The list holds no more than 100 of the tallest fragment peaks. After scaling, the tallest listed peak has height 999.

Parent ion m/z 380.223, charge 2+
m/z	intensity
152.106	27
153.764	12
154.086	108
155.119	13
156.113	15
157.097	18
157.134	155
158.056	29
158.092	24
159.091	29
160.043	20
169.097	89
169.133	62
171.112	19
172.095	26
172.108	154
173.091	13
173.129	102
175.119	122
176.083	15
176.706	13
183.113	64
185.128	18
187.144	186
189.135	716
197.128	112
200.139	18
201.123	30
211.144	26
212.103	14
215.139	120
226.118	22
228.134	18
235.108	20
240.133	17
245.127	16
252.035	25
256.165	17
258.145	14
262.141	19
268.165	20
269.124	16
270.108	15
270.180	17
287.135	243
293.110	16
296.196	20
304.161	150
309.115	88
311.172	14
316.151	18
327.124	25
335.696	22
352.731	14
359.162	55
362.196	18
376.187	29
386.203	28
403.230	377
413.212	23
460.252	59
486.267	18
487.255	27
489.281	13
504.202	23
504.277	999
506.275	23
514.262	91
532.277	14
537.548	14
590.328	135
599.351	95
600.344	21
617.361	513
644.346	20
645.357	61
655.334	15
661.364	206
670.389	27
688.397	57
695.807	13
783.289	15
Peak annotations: 175.119 y1, 304.161 y2, 403.230 y3, 504.277 y4, 617.361 y5, 688.397 y6, 256.165 b3, 158.092 y1-NH3, 287.135 y2-NH3, 386.203 y3-NH3, 486.267 y4-H2O, 487.255 y4-NH3, 599.351 y5-H2O, 670.389 y6-H2O, 335.696 y6-H2O++, 157.134 internal AI-CO, 173.129 internal TV-CO, 183.113 internal TV-H2O, 185.128 internal AI, 187.144 internal IT-CO, 197.128 internal IT-H2O, 201.123 internal TV, 215.139 internal IT
Peptide matches:
  AAITVQ(+0.98)R [99%]
Modifications: deamidation on Q6
Elemental formula: C32H58N10O11
Monoisotopic mass: 758.4287 Da
Intensity explained: 57%
Backbone bonds with an ion: 6 of 6

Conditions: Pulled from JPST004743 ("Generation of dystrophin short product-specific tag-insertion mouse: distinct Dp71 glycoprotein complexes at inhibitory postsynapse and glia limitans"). Taxonomy: Mus musculus. Digest: trypsin. MS2 spectra: HCD, acquired on Q Exactive.